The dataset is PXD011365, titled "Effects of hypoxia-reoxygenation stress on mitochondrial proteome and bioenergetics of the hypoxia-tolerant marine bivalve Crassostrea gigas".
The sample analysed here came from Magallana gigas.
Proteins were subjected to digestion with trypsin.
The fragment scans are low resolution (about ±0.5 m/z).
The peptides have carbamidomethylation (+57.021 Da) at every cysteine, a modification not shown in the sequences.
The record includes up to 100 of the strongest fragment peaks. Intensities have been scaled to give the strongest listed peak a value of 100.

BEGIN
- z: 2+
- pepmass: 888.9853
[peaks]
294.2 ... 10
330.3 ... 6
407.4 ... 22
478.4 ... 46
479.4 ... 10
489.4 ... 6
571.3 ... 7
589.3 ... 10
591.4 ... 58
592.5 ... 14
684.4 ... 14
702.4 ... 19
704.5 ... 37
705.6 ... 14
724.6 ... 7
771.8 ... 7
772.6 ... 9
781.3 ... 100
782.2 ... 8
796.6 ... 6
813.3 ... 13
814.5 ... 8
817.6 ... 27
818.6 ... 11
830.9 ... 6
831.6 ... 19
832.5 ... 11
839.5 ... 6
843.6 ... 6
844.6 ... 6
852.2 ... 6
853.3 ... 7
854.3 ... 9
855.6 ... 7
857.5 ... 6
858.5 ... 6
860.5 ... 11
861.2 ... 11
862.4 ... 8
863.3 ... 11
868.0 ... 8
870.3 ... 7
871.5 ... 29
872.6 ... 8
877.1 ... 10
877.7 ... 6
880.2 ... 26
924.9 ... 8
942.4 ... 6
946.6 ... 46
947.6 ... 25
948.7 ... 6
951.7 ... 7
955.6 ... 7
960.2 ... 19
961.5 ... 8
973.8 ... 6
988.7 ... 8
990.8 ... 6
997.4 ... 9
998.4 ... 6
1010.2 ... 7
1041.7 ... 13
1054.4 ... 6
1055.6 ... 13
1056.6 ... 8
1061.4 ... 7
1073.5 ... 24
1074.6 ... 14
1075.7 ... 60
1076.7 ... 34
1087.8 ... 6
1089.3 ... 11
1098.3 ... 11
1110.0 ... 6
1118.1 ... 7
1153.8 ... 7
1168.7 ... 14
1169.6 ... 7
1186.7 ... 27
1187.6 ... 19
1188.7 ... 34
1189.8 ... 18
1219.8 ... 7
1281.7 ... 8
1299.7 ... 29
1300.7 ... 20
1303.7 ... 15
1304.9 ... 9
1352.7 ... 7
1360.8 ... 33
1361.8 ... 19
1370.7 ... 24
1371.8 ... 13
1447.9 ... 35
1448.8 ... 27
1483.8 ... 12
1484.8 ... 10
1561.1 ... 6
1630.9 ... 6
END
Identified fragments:
294.2 → y2
330.3 → b3
407.4 → y3
478.4 → y4
479.4 → y4 isotope
571.3 → b6-H2O
589.3 → b6
591.4 → y5
592.5 → y5 isotope
684.4 → b7-H2O
702.4 → b7
704.5 → y6
705.6 → y6 isotope
724.6 → y13 2+
781.3 → y14 2+
813.3 → b8-H2O
814.5 → b8-H2O isotope
817.6 → y7
818.6 → y7 isotope
880.2 → p-H2O 2+
942.4 → b9-H2O
946.6 → y8
947.6 → y8 isotope
1055.6 → b10-H2O
1056.6 → b10-H2O isotope
1073.5 → b10
1074.6 → b10 isotope
1075.7 → y9
1076.7 → y9 isotope
1168.7 → b11-H2O
1186.7 → b11
1187.6 → b11 isotope
1188.7 → y10
1189.8 → y10 isotope
1281.7 → b12-H2O
1299.7 → b12
1300.7 → b12 isotope
1303.7 → y11
1304.9 → y11 isotope
1352.7 → b13-H2O
1360.8 → y12
1361.8 → y12 isotope
1370.7 → b13
1371.8 → b13 isotope
1447.9 → y13
1448.8 → y13 isotope
1483.8 → b14
1484.8 → b14 isotope
1561.1 → y14
1630.9 → b15
Ranked matches:
1. SELSGDLEELILALFK, probability 0.99
Modifications: none
Calculated mass: 1775.9557 Da
Precursor mass error: +0.2 ppm
Bond coverage: 14 of 15
Neutral mass: 1775.956 Da
Order taken from the database: S1-E2